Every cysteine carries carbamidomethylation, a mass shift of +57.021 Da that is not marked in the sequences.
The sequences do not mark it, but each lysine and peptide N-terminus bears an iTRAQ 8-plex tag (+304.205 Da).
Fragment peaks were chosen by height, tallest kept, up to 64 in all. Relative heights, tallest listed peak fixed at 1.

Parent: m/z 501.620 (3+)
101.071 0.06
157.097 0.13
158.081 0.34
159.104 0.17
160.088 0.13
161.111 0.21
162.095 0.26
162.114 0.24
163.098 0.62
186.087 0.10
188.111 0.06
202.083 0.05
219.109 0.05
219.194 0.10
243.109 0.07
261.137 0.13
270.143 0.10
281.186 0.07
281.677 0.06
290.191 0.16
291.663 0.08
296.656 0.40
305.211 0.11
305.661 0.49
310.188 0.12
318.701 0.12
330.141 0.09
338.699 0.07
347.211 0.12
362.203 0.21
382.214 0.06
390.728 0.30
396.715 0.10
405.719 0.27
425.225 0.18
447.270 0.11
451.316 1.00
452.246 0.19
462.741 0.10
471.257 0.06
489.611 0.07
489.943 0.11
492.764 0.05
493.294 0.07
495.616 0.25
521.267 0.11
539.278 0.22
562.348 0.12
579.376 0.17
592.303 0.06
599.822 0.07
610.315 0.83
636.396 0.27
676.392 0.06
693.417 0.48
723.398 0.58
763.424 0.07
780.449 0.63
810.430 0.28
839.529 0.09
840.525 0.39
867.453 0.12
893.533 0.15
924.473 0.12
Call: M(ox)SALSGGQK (99%)
Theoretical neutral mass: 1501.8384 Da | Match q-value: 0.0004 | Measured neutral mass: 1501.838 Da
Labelled peaks: 451.316 y1; 579.376 y2; 290.191 y2++; 636.396 y3; 318.701 y3++; 693.417 y4; 347.211 y4++; 780.449 y5; 390.728 y5++; 893.533 y6; 447.270 y6++; 452.246 b1; 539.278 b2; 610.315 b3; 723.398 b4; 810.430 b5; 867.453 b6; 924.473 b7; 562.348 y2-NH3; 281.677 y2-NH3++; 310.188 y3-NH3++; 676.392 y4-NH3; 338.699 y4-NH3++; 763.424 y5-NH3; 382.214 y5-NH3++; 521.267 b2-H2O; 592.303 b3-H2O; 495.616 precursor-H2O+++; 186.087 internal GQ; 202.083 internal SGG; 243.109 internal GGQ; 330.141 internal SGGQ; 101.071 imm. Q; 305.211 intact tag

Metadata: The sample derives from Phaeodactylum tricornutum. Experimental condition: material: cells. Protein cleavage by trypsin. The experiment used LTQ Orbitrap Velos as its mass spectrometer.